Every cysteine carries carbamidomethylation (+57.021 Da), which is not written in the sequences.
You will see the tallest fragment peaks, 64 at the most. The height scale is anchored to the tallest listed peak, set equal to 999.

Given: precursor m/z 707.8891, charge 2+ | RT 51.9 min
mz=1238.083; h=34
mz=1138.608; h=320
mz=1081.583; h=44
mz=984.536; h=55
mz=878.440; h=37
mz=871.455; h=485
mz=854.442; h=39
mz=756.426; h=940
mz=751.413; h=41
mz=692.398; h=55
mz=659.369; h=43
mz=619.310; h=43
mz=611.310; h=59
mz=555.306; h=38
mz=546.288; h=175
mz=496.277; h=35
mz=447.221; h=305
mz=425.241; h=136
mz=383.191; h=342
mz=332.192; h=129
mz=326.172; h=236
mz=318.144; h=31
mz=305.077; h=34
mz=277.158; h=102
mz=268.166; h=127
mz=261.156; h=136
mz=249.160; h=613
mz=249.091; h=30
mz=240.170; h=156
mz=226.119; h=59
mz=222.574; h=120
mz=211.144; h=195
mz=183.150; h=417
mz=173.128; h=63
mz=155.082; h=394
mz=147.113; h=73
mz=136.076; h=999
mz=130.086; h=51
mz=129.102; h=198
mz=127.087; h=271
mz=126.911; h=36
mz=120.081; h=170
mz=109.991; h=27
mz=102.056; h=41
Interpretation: LYGPIDPLVDANK (90%)
Mods: none
Bonds covered: 11 of 12
Protein: Presequence protease, mitochondrial (SMACR_03968, A0A8S9A362)
Species: Sordaria macrospora
Observed mass: 1413.764 Da
Stretches of unproven order: L1-Y2
Ions assigned: internal GP-28 at 127.087, y1-18 at 129.102, y1-17 at 130.086, imm Y at 136.076, y1 at 147.113, internal GP at 155.082, internal PI-28 at 183.150, internal PI at 211.144, a2 at 249.160, y2 at 261.156, internal GPI at 268.166, b2 at 277.158, internal YGP at 318.144, internal PID at 326.172, y3 at 332.192, internal GPID at 383.191, internal DPLV at 425.241, y4 at 447.221, internal PLVDA at 496.277, y5 at 546.288, y6 at 659.369, y7 at 756.426, y8 at 871.455, y9 at 984.536, y10 at 1081.583, y11 at 1138.608

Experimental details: This one is from Sordaria macrospora. The sample: genotype: wild type; medium: SWG medium. Proteins were digested with trypsin. Measured on Q Exactive HF (HCD).